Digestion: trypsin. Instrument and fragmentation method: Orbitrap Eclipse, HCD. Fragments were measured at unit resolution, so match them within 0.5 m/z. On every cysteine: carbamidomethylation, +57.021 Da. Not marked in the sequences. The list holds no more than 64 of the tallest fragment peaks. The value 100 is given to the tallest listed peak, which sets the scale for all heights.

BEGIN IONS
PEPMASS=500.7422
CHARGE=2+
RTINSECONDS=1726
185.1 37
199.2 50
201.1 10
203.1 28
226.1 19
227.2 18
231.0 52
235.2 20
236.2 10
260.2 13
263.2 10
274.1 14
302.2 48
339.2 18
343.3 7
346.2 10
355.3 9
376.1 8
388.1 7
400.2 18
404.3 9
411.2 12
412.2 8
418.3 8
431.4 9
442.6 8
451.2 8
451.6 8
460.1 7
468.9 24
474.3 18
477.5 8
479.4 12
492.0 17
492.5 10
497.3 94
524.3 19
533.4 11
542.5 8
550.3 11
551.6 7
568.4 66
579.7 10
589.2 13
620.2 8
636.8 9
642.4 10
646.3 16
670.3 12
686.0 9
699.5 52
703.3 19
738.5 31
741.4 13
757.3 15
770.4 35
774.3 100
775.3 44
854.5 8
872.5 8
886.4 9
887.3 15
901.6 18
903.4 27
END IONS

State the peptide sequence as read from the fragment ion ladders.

The 2+ precursor at m/z 500.7422 corresponds to a neutral mass of 999.470 Da.

With water plus a proton (19.018) as the starting point, the y ladder from the C-terminus reads:
y ion 343.3: +324.3 = a stretch of undetermined residues
y ion 400.2: +56.9 = G
y ion 497.3: +97.1 = P
y ion 568.4: +71.1 = A
y ion 699.5: +131.1 = M
y ion 770.4: +70.9 = A
Step from the final y ion to the whole peptide (MH+): 230.1 = possibly D + D, or E + T, or M + V (order not shown)

b series, reading in from the N-terminus, initial value a proton (1.007):
b2 231.0: +230.0 = possibly D + D, or E + T, or M + V (order not shown)
b3 302.2: +71.2 = A
b ion 854.5: +552.3 = a stretch of undetermined residues
Final b -> MH+ less water: 128.0 = K/Q

The complement of y 343.3 lies 196.3 from b 854.5: possibly P + V (order not shown)

Partial sequence: <230.0>AMAPG<196.3>(K/Q).

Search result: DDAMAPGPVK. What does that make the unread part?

230.0: DD, 230.054 by calculation
196.3: PV, 196.121 by calculation
Calculated mass 999.470 Da; observed 999.470 Da.

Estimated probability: 0.99
Fragment ions: 343.3 y3 +PVK, 400.2 y4 +G, 497.3 y5 +P, 568.4 y6 +A, 699.5 y7 +M, 770.4 y8 +A, 231.0 b2 +DD, 302.2 b3 +A, 854.5 b9, 203.1 a2, 274.1 a3, 492.0 precursor-H2O++